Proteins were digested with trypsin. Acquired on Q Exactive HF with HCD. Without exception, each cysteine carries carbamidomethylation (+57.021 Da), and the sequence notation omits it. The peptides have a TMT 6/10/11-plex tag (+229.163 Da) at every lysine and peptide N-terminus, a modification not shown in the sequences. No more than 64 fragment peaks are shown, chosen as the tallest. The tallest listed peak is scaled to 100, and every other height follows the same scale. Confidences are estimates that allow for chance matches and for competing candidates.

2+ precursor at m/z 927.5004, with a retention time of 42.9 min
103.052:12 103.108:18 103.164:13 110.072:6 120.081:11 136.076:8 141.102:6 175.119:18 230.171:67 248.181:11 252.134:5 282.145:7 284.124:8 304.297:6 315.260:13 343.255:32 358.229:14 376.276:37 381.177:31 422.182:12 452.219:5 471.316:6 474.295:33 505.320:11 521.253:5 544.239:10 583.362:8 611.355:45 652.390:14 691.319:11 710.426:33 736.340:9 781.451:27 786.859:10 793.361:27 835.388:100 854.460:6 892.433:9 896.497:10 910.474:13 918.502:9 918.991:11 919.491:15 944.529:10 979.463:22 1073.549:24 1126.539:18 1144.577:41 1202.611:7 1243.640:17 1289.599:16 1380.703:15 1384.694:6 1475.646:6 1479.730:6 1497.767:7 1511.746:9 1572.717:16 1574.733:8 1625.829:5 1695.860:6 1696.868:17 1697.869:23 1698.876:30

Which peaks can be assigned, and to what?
{"y1 +K": 376.276, "y2 +E": 505.320, "y3 +F": 652.390, "y5 +EE": 910.474, "y7 +AY": 1144.577, "y8 +V": 1243.640, "y9 +H": 1380.703, "y10 +M": 1511.746, "b1 +L": 343.255, "b2 +M": 474.295, "b3 +H": 611.355, "b4 +V": 710.426, "b5 +A": 781.451, "b6 +Y": 944.529, "b8 +EE": 1202.611, "a1": 315.260, "a3": 583.362, "p-H2O^2+": 918.502, "p-NH3^2+": 918.991, "immonium H": 110.072, "immonium F": 120.081, "immonium Y": 136.076, "whole tag": 230.171, "p-NH3^2+ iso1": 919.491}

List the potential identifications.
- LMHVAYEEFEK	99%

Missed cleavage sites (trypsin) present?
Zero.

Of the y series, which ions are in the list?
y1, y2, y3, y5, y7, y8, y9 and y10.

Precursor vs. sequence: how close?
+3.4 ppm, based on a calculated m/z of 927.4972.

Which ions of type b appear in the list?
b1, b2, b3, b4, b5, b6 and b8.